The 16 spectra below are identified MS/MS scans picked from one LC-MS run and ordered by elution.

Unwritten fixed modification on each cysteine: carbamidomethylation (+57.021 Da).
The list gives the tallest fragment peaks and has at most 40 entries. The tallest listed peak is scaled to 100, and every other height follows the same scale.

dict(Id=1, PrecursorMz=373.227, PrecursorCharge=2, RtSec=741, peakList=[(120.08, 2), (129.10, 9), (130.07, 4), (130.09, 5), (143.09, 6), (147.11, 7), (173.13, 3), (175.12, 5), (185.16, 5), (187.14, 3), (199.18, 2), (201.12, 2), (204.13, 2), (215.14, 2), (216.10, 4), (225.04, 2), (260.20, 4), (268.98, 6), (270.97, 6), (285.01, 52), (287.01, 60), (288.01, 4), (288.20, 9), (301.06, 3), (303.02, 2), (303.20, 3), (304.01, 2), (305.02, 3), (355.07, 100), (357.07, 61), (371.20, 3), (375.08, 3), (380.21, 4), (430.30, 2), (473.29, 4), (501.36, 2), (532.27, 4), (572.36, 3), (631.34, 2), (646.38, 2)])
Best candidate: VTLEVGK, 0.90
Assigned peaks:
y1-H2O: 129.10
y1-NH3: 130.09
y1: 147.11
a2: 173.13
b2: 201.12
y2: 204.13
y3: 303.20
y6: 646.38

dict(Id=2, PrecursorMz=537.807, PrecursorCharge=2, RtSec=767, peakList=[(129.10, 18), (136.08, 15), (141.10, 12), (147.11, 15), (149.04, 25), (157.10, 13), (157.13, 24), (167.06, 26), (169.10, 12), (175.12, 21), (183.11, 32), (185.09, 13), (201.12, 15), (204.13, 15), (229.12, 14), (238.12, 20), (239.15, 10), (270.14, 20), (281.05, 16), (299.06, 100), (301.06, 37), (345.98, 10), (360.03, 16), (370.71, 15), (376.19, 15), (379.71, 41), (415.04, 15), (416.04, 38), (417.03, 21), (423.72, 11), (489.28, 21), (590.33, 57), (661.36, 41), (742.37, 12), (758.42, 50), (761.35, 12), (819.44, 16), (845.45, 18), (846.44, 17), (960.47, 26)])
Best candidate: VRDIAIMTR, 0.90
Assigned peaks:
y1: 175.12
b2-NH3: 239.15
y7: 819.44

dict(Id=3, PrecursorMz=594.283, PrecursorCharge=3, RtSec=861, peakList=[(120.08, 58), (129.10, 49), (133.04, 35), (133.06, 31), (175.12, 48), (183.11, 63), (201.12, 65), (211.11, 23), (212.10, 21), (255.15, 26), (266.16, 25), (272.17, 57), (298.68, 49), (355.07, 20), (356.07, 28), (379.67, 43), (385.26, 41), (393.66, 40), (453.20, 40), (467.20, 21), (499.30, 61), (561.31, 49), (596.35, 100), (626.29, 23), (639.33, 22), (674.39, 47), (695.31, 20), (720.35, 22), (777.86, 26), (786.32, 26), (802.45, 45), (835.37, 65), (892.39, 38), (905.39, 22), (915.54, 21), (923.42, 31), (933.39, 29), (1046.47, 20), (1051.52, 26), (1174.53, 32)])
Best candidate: EVDCCTTLQLSNGKR, 0.90
Assigned peaks:
imm C(cam): 133.04
y1: 175.12
a2: 201.12
b2-H2O: 211.11
y5: 561.31
y11(2+): 639.33
y6: 674.39
y7: 802.45
y8: 915.54

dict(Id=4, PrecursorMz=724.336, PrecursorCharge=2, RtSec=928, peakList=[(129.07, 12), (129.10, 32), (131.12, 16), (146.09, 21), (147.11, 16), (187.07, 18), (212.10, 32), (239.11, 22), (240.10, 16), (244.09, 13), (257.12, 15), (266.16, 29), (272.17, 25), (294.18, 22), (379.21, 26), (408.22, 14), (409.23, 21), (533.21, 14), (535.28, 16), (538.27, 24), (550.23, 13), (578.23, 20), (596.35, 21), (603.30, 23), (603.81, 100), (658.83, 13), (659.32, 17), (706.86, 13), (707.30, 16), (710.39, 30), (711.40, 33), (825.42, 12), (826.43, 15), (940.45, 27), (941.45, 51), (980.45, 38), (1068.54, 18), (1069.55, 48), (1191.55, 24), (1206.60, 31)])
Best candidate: QQPNPGNELCYK, 0.90
Assigned peaks:
y1-H2O: 129.10
y1: 147.11
b2-H2O: 239.11
b2-NH3: 240.10
b2: 257.12
y8: 980.45
y10: 1191.55

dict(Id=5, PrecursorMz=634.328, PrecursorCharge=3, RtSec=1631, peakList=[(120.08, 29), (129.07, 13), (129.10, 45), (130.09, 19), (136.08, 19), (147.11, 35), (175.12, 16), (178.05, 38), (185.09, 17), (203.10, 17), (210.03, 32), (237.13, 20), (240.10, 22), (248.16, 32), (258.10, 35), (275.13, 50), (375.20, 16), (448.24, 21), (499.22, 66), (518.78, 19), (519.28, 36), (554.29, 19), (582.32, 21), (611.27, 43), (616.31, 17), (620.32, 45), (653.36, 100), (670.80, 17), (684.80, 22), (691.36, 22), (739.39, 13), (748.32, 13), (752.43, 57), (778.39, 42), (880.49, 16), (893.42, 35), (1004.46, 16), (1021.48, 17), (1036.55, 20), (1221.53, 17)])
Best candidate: VPGISQAVQQDSATAAETK, 0.99
Assigned peaks:
y1-H2O: 129.10
y1-NH3: 130.09
y1: 147.11
y2: 248.16
y4: 448.24
y5: 519.28
int(PGISQA): 554.29
b6: 582.32
y6: 620.32
b7: 653.36
y7: 691.36
b8: 752.43
y8: 778.39
b9: 880.49
y9: 893.42
y10-NH3: 1004.46
y10: 1021.48

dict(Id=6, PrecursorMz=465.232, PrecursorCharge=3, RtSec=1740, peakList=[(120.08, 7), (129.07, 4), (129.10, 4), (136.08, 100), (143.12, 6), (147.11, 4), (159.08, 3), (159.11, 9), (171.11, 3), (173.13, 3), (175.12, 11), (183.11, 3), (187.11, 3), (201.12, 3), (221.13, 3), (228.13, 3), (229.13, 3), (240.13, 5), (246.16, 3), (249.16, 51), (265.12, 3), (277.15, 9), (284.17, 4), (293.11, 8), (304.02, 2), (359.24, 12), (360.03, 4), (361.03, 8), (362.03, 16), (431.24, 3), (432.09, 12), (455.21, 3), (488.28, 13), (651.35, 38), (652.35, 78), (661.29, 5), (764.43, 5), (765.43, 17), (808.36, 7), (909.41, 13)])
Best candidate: GAVASVTFDDFHK, 0.90
Assigned peaks:
imm F: 120.08
b2: 129.07
y1-H2O: 129.10
y1: 147.11
b3: 228.13
y2: 284.17
y3: 431.24
y7(2+): 455.21
y5: 661.29
y6: 808.36
y7: 909.41

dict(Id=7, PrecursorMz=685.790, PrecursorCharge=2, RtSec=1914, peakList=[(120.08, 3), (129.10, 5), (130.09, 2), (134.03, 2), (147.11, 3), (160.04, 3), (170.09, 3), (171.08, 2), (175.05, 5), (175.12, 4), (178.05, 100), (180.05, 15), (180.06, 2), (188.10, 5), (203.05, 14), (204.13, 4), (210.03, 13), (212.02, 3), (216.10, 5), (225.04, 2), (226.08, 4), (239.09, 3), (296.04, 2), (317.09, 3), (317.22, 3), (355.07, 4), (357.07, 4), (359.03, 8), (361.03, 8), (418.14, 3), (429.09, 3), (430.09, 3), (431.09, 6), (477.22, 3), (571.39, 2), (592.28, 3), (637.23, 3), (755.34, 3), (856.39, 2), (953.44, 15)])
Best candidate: (+42.01)-CNTPTYCDLGK, 0.99
Assigned peaks:
y1-H2O: 129.10
y1-NH3: 130.09
y1: 147.11
a1: 175.05
b1: 203.05
y2: 204.13
b2: 317.09
y3: 317.22
b3: 418.14
y8(2+): 477.22
y5: 592.28
int(PTYCD): 637.23
y6: 755.34
y7: 856.39
y8: 953.44

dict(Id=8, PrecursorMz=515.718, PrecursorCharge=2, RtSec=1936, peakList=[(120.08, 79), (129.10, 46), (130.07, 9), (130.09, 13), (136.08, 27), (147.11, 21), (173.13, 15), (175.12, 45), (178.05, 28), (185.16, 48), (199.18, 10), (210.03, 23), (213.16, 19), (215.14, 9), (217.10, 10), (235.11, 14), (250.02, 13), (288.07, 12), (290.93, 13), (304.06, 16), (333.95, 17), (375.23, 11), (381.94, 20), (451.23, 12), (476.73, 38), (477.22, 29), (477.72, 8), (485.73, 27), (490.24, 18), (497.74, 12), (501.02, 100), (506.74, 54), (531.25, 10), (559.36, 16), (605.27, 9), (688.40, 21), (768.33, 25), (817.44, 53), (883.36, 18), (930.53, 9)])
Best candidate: FDYDWER, 0.99
Assigned peaks:
imm F: 120.08
imm Y: 136.08
y1: 175.12
a2: 235.11
y3: 490.24
y4: 605.27
y5: 768.33
y6: 883.36
Likely co-fragmented peptide: VLEEALLSR [z=2] - b2 213.16, y3 375.23, y5 559.36, y6 688.40, y7 817.44, y8 930.53

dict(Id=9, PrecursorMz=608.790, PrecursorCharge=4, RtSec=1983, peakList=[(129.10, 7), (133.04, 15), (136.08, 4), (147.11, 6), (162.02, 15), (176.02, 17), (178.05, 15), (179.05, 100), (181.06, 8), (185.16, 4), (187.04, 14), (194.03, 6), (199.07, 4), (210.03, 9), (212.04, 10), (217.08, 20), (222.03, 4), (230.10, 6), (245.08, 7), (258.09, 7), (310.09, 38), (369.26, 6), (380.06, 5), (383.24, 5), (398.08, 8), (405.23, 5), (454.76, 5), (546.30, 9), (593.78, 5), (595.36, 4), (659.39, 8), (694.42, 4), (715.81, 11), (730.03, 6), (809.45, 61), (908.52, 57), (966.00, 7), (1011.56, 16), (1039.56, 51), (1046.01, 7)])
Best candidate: DEPCSSTSRPALEEDVIYHVK, 0.90
Assigned peaks:
y1-H2O: 129.10
imm C(cam): 133.04
imm Y: 136.08
y1: 147.11
a2: 217.08
b2: 245.08
y3: 383.24
y4: 546.30
y5: 659.39
b13(2+): 715.81
y19(3+): 730.03
y17(2+): 966.00
y18(2+): 1046.01

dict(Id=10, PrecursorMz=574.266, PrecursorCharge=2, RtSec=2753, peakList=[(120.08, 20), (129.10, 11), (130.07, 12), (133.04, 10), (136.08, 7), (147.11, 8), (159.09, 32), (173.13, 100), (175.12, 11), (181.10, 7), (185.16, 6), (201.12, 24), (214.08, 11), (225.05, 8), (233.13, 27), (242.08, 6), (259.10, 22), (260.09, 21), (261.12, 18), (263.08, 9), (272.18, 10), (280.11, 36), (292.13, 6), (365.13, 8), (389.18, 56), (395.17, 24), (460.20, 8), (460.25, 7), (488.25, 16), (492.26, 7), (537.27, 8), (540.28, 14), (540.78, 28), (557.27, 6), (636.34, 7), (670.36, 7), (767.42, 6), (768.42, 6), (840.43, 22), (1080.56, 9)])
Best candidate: CFGFVNFEK, 0.99
Assigned peaks:
imm F: 120.08
y1-H2O: 129.10
a1: 133.04
y1: 147.11
a2: 280.11
b3: 365.13
y4: 537.27
y5: 636.34
y7: 840.43

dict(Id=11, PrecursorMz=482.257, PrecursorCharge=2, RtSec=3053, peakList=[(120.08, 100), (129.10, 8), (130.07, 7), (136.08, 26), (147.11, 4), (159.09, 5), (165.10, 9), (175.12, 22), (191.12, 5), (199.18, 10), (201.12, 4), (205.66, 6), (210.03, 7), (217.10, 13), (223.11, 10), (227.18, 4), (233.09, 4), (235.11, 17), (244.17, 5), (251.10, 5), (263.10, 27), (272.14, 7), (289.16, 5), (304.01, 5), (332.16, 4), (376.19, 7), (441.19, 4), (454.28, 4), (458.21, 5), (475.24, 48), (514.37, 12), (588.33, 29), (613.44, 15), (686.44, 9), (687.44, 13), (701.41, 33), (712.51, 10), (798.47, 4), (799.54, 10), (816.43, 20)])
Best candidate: FDLIWNR, 0.99
Assigned peaks:
imm F: 120.08
imm W: 159.09
y1: 175.12
int(LI-CO): 199.18
int(LI): 227.18
a2: 235.11
b2: 263.10
y2-NH3: 272.14
y2: 289.16
b3: 376.19
y3-NH3: 458.21
y3: 475.24
y4: 588.33
y5: 701.41
y6: 816.43

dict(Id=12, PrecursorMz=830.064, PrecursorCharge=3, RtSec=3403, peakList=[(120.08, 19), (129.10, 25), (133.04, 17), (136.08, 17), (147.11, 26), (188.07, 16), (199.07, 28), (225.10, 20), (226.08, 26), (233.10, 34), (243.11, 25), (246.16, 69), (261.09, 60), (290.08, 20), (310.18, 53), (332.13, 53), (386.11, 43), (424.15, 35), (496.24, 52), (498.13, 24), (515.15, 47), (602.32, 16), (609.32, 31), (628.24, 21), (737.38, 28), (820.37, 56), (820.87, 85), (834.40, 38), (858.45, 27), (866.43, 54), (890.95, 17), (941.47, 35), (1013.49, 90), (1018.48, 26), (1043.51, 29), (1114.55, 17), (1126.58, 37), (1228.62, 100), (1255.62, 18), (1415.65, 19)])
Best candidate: MEAAGFTISGASHPICPVMLGDAR, 0.90
Assigned peaks:
imm F: 120.08
imm C(cam): 133.04
a2: 233.10
y2: 246.16
b2: 261.09
b3: 332.13
y16(2+): 834.40
y8: 858.45
y17(2+): 890.95
y18(2+): 941.47
y9: 1018.48
y20(2+): 1043.51
y22(2+): 1114.55
y11: 1228.62
Likely co-fragmented peptide: QNCELFEQLGEYK [z=2] - y1 147.11, b2 243.11, y2 310.18, y4 496.24, y5 609.32, y6 737.38, y7 866.43, y8 1013.49, y9 1126.58, y10 1255.62, y11 1415.65

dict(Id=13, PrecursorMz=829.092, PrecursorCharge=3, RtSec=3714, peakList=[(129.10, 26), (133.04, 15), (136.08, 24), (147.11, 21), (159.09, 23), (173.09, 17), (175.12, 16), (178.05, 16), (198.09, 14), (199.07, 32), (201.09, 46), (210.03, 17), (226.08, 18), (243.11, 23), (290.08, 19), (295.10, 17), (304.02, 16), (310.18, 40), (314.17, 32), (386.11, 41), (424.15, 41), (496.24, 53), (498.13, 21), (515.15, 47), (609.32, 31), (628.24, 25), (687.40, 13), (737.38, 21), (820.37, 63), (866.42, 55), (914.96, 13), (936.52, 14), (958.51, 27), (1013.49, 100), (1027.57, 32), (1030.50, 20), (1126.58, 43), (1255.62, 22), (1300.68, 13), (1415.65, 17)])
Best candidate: AELLETWDNISWPKDHVYIR, 0.90
Assigned peaks:
imm Y: 136.08
imm W: 159.09
a2: 173.09
y1: 175.12
b2: 201.09
b3: 314.17
y5: 687.40
y14(2+): 914.96
y8: 1027.57
y10: 1300.68
Likely co-fragmented peptide: QNCELFEQLGEYK [z=2] - y1 147.11, b2 243.11, y2 310.18, y4 496.24, y5 609.32, y6 737.38, y7 866.42, y8 1013.49, y9 1126.58, y10 1255.62, y11 1415.65

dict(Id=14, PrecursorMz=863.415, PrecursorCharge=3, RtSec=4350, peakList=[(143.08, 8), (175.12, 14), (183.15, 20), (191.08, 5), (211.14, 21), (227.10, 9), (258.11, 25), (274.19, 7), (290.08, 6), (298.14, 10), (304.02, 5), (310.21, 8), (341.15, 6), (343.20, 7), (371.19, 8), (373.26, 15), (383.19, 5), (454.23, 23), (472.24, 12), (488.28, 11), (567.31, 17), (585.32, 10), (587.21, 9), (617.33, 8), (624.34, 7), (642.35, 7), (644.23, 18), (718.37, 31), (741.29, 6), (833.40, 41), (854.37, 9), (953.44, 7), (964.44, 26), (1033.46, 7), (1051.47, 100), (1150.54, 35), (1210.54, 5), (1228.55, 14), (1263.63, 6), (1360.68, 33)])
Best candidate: AADLTLGPEACEPLVSMDTEDVVR, 0.99
Assigned peaks:
b2: 143.08
y1: 175.12
int(PL-CO): 183.15
int(PL): 211.14
int(PE): 227.10
b3: 258.11
y2: 274.19
int(CE): 290.08
int(PEA): 298.14
int(PLV): 310.21
a4: 343.20
b4: 371.19
y3: 373.26
b5-H2O: 454.23
b5: 472.24
y4: 488.28
b6-H2O: 567.31
b6: 585.32
int(PEACE): 587.21
y5: 617.33
b7-H2O: 624.34
b7: 642.35
y6: 718.37
y7: 833.40
y8: 964.44
y9-H2O: 1033.46
y9: 1051.47
y10: 1150.54
b12-H2O: 1210.54
b12: 1228.55
y11: 1263.63
y12: 1360.68

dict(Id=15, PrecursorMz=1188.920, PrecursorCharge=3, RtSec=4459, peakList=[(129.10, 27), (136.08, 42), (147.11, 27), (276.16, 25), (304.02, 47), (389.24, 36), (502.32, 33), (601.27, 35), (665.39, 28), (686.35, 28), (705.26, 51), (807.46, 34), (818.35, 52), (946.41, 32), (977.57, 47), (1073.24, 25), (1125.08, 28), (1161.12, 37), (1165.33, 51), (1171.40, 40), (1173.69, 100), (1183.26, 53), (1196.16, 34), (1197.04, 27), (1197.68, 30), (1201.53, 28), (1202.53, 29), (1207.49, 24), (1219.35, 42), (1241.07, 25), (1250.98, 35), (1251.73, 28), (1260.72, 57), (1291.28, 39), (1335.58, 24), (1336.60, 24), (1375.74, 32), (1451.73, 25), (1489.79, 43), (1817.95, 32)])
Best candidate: ESGYMHIQCTKPDTVGSALNDSPVGLAAYILEK, 0.99
Assigned peaks:
y1-H2O: 129.10
imm Y: 136.08
y1: 147.11
y2: 276.16
y3: 389.24
y4: 502.32
y5: 665.39
b6: 705.26
y7: 807.46
b7: 818.35
b8: 946.41
y9: 977.57
y11: 1173.69
b10: 1207.49
y12: 1260.72
b11: 1335.58
y13: 1375.74
y14: 1489.79
y18: 1817.95

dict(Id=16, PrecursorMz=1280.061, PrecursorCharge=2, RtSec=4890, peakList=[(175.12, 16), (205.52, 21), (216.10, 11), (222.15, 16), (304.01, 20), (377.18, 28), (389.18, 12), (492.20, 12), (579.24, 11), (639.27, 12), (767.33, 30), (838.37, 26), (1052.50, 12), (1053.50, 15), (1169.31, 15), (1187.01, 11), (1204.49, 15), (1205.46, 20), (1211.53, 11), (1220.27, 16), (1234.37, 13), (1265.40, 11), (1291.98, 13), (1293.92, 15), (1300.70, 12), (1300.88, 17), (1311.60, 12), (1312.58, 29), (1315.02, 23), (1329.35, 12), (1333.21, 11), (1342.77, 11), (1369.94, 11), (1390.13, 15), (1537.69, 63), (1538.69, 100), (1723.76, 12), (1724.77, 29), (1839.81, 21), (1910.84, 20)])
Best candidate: SFENTAADWPEMQTLAGAFDSDR, 0.99
Assigned peaks:
y1: 175.12
y3: 377.18
y4: 492.20
b5: 579.24
y5: 639.27
y7: 767.33
y8: 838.37
y10: 1052.50
y10 iso1: 1053.50
y12: 1311.60
y14: 1537.69
y14 iso1: 1538.69
y15: 1723.76

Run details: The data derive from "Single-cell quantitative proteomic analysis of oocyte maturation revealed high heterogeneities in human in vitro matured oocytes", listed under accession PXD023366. Source organism: Homo sapiens. Recorded for this sample: material: oocyte (single cell); time: metaphase II; treatment: in vivo maturation. For digestion, trypsin was used. Instrument used: Q Exactive HF. Fragmentation used: HCD.